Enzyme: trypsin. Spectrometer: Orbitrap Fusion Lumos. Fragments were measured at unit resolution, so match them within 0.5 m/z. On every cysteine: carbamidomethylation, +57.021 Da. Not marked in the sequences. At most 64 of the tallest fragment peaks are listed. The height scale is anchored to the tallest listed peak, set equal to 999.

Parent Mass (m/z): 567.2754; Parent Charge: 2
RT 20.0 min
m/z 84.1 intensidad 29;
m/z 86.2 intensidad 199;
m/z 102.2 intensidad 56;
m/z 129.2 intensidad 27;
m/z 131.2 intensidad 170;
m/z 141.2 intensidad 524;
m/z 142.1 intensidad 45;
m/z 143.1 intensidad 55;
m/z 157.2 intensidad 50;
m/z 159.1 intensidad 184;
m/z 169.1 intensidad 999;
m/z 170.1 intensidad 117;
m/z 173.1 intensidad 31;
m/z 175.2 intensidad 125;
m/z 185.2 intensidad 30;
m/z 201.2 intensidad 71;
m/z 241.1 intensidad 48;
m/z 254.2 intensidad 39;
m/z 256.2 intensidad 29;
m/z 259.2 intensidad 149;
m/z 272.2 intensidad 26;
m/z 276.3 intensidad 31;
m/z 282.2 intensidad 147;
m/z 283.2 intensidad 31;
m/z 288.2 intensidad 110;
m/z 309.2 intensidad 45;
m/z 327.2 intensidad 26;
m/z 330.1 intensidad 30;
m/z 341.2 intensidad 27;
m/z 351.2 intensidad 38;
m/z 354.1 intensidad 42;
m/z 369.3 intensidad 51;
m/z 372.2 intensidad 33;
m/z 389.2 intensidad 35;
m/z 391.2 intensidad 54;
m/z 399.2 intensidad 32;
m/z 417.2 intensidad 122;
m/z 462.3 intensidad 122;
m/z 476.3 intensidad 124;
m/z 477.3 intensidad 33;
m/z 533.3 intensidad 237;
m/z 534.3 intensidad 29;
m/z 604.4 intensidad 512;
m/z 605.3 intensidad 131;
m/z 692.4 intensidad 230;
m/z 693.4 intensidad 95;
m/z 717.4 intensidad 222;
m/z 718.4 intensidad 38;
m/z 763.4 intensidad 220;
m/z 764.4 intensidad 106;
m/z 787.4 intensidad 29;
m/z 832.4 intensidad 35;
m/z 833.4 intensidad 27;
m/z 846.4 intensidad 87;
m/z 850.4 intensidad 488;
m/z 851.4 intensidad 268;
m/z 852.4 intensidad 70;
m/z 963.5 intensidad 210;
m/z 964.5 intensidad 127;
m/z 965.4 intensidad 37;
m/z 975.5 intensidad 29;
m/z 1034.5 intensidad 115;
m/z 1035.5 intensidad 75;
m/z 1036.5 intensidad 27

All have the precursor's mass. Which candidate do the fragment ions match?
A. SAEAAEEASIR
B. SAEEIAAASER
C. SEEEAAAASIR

B. Matches (b and y ions) = 5 for A, 11 for B and 5 for C.

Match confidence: confident, 99%
Labelled peaks:
m/z 86.2: imm L/I
m/z 131.2: a2
m/z 141.2: b2-H2O
m/z 157.2: y1-H2O
m/z 159.1: b2
m/z 175.2: y1
m/z 288.2: b3
m/z 389.2: a4
m/z 391.2: y3
m/z 399.2: b4-H2O
m/z 417.2: b4
m/z 462.3: y4
m/z 533.3: y5
m/z 534.3: y5 iso1
m/z 604.4: y6
m/z 605.3: y6 iso1
m/z 717.4: y7
m/z 718.4: y7 iso1
m/z 846.4: y8
m/z 975.5: y9